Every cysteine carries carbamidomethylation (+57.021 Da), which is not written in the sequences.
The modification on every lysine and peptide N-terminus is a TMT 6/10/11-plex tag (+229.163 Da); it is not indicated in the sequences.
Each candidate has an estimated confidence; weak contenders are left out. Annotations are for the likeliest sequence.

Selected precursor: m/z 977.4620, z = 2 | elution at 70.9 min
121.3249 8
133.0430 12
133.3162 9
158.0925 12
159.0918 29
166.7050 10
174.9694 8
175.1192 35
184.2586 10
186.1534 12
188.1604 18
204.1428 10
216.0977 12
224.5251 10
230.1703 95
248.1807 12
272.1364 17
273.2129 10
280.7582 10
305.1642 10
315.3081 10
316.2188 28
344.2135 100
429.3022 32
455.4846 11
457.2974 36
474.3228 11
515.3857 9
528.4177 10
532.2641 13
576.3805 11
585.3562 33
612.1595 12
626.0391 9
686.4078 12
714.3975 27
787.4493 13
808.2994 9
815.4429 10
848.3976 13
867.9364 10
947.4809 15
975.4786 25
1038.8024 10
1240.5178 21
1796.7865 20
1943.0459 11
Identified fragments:
imm C(cam) 133.0430
y1-NH3+ 158.0925
imm W 159.0918
y1+ 175.1192
int(SQ) 216.0977
cleaved tag 230.1703
y2-NH3+ 272.1364
a1+ 316.2188
b1+ 344.2135
a2+ 429.3022
b2+ 457.2974
y4+ 532.2641
b3+ 585.3562
a4+ 686.4078
b4+ 714.3975
a5+ 787.4493
b5+ 815.4429
y7+ 848.3976
a6+ 947.4809
b6+ 975.4786
y10+ 1240.5178
Proposed sequence: NIQETCMSQTGWNR
Certainty: confident, 99%
Could also be: none
Modifications: only the fixed ones
Calculated mass: 1952.9036 Da
Cleavages seen: 9 of 13
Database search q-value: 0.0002
Protein: Glucose-6-phosphate 1-dehydrogenase X (G6pdx, Q00612)
Position in protein: 153-166
Protein's organism: Mus musculus
Precursor neutral mass: 1952.909 Da

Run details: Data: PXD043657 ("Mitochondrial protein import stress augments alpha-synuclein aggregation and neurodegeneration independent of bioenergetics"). The sample derives from Mus musculus. The sample: material: spinal cord, Triton X-100 insoluble fraction; extract: 0.5% Triton X-100 insoluble fraction. The proteins underwent trypsin digestion. Acquired on Orbitrap Fusion Lumos.